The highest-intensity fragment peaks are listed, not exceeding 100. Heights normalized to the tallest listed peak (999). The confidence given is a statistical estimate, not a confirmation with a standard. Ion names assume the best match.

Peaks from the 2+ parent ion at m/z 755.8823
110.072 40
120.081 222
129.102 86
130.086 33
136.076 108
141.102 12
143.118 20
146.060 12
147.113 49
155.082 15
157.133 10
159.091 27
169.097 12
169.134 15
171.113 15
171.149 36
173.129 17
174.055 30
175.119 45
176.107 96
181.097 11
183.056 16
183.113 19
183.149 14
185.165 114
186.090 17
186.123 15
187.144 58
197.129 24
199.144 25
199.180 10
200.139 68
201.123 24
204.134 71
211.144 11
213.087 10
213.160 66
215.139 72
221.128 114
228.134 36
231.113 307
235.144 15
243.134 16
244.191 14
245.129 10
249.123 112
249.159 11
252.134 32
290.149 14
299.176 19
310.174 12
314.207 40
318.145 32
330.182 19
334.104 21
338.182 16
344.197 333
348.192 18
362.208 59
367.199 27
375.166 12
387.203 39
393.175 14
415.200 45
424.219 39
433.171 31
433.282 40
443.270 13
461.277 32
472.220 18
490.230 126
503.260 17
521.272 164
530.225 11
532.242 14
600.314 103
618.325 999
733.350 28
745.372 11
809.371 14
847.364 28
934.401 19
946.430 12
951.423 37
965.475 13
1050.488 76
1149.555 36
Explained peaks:
y1 +K	147.113
y2 +G	204.134
y3 +Y	367.199
y4 +G	424.219
y5 +P	521.272
y6 +P	618.325
y7 +D	733.350
y8 +W[Dioxidation]	951.423
y9 +V	1050.488
y10 +V	1149.555
b2 +FT	249.123
b3 +L	362.208
b4 +V	461.277
y1-H2O	129.102
y1-NH3	130.086
y2-H2O	186.123
y8-NH3	934.401
b2-H2O	231.113
b3-H2O	344.197
b4-H2O	443.270
a2	221.128
a4	433.282
int PG	155.082
int VV-CO	171.149
int LV-CO	185.165
int TL-CO	187.144
int TL-H2O	197.129
int VV	199.144
int DP	213.087
int LV	213.160
int TL	215.139
int PPG	252.134
int VW[Dioxidation]-CO	290.149
int TLV	314.207
int VW[Dioxidation]	318.145
int W[Dioxidation]D	334.104
int PGYG	375.166
int PPGY	415.200
int VW[Dioxidation]D	433.171
int PPGYG	472.220
int VW[Dioxidation]DP	530.225
int VVW[Dioxidation]D	532.242
F immonium	120.081
Y immonium	136.076
W immonium	159.091
Rank 1: FTLVVW[Dioxidation]DPPGYGK, 90%
Mods: dioxidation on W6
Elemental formula: C73H103N15O20
Error: -0.2 ppm
Share of listed intensity explained: 78%
Backbone bonds with an ion: 11 of 12
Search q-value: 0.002
Measured neutral mass: 1509.750 Da
Order taken from the database: F1-T2

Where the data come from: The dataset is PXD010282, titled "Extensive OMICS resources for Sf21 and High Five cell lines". Species in the dataset: Spodoptera frugiperda and Trichoplusia ni. Sample details: strain: Sf21; material: cells; extract: tryptic peptides, high pH reversed-phase prefractionated; method: MaxQuant Andromeda peak list, HCD FTMS. Enzyme used for proteolysis: trypsin. Processing: isotope clusters collapsed and converted to charge 1; other peaks left as measured.